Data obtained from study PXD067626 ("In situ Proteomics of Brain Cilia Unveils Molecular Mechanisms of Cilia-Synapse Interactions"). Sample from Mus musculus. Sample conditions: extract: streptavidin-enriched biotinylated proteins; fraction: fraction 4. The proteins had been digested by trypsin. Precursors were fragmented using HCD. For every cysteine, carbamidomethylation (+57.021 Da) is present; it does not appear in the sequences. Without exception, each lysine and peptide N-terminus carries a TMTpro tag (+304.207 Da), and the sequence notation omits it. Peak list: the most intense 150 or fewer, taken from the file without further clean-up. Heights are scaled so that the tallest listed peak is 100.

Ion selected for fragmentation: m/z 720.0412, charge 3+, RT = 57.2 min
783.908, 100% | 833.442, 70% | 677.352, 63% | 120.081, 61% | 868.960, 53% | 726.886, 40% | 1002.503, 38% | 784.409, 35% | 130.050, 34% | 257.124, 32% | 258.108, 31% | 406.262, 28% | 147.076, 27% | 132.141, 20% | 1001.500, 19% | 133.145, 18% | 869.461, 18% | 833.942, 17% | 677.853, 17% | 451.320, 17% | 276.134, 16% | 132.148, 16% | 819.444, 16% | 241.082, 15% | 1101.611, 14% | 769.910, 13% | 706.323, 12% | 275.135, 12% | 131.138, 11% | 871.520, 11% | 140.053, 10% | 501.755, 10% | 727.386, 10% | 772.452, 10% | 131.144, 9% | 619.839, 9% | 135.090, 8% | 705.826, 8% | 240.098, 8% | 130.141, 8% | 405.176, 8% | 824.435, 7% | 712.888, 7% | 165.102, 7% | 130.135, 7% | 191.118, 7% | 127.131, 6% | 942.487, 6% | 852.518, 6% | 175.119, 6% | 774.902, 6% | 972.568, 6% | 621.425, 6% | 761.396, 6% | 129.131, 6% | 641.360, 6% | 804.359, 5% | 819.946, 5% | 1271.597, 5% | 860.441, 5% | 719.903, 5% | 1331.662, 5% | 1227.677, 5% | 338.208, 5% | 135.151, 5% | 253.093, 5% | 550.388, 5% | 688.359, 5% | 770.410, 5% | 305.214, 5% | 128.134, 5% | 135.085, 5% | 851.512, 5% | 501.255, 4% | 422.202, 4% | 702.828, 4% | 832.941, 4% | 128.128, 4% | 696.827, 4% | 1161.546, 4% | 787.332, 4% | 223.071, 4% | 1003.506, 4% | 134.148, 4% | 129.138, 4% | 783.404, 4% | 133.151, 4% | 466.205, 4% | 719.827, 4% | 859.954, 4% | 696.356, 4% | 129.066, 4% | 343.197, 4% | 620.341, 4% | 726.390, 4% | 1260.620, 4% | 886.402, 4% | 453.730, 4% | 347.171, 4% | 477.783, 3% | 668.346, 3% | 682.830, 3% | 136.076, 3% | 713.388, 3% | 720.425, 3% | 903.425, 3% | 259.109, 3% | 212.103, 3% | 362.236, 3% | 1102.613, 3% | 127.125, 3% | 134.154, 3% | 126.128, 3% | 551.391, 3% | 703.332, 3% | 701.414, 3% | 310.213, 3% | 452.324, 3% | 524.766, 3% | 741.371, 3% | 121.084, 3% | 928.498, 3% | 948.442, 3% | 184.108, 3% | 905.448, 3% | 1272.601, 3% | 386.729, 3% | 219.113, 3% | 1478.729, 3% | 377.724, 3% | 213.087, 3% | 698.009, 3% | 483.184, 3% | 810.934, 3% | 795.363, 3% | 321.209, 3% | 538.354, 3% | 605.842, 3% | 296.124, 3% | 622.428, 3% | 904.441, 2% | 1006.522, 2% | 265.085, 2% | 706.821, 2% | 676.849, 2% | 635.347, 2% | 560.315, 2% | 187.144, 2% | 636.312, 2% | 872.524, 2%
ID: TPPTAVTEHDVNVAFQQ (prob. 0.99)
Modified residues: only the fixed ones
Elemental formula: C89[13C]7H149N23[15N]2O31
Calculated mass: 2157.1027 Da
Explained intensity: 65%
Source protein: Gamma-tubulin complex component 4 (Tubgcp4, Q9D4F8)
Observed mass: 2157.102 Da
Specificity: one end was not made by the enzyme
Interpreted peaks: [(120.081, "imm F"), (121.084, "imm F iso1"), (126.128, "reporter"), (127.125, "reporter"), (127.131, "reporter"), (128.128, "reporter"), (128.134, "reporter"), (129.066, "y1-H2O+"), (129.131, "reporter"), (129.138, "reporter"), (130.135, "reporter"), (130.141, "reporter"), (131.138, "reporter"), (131.144, "reporter"), (132.141, "reporter"), (132.148, "reporter"), (133.145, "reporter"), (133.151, "reporter"), (134.148, "reporter"), (134.154, "reporter"), (135.151, "reporter"), (147.076, "y1+"), (191.118, "internal AF-CO"), (219.113, "internal AF"), (253.093, "internal HD"), (257.124, "y2-H2O+"), (258.108, "y2-NH3+"), (275.135, "y2+"), (276.134, "internal FQ"), (305.214, "intact tag"), (347.171, "internal AFQ"), (405.176, "y3-NH3+"), (406.262, "b1+"), (422.202, "y3+"), (466.205, "internal HDVN"), (483.184, "internal TEHD"), (619.839, "b9++"), (620.341, "b9++ iso1"), (668.346, "b10-H2O++"), (677.352, "b10++"), (677.853, "b10++ iso1"), (701.414, "b4+"), (726.886, "b11++"), (727.386, "b11++ iso1"), (772.452, "b5+"), (774.902, "b12-H2O++"), (783.908, "b12++"), (784.409, "b12++ iso1"), (824.435, "b13-H2O++"), (833.442, "b13++"), (833.942, "b13++ iso1"), (859.954, "b14-H2O++"), (860.441, "b14-NH3++"), (868.960, "b14++"), (869.461, "b14++ iso1"), (871.520, "b6+"), (872.524, "b6+ iso1"), (903.425, "y8-NH3+"), (942.487, "b15++"), (972.568, "b7+"), (1006.522, "b16++"), (1101.611, "b8+"), (1102.613, "b8+ iso1")]